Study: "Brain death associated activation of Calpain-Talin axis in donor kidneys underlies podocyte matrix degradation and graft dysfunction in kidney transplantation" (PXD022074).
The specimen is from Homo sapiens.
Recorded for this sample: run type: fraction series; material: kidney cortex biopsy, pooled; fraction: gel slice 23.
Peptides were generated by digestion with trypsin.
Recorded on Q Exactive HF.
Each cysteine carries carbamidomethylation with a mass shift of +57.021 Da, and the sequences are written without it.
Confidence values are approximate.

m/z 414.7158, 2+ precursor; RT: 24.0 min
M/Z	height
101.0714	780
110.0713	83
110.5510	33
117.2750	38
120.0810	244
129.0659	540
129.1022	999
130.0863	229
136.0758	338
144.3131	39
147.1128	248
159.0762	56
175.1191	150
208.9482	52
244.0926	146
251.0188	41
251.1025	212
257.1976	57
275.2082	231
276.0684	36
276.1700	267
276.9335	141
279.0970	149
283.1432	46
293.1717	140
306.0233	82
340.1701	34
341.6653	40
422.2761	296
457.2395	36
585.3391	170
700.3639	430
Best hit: GADYFKK
Certainty: 99%
Also possible: none found
Chemical formula: C39H57N9O11
Theoretical neutral mass: 827.4178 Da
Mass error: -0.9 ppm
Share of listed intensity explained: 86%
Backbone bonds with an ion: 5 of 6
Organism: Homo sapiens
Observed mass: 827.417 Da
Order not shown by the fragments: G1-A2
Assigned peaks: y1 (147.1128); y2 (275.2082); y3 (422.2761); y4 (585.3391); y4 2+ (293.1717); y5 (700.3639); b2 (129.0659); b3 (244.0926); b6 2+ (341.6653); y1-H2O (129.1022); y1-NH3 (130.0863); y2-H2O (257.1976); a2 (101.0714); int(DY-CO) (251.1025); int(FK) (276.1700); int(DY) (279.0970); imm. F (120.0810); imm. Y (136.0758)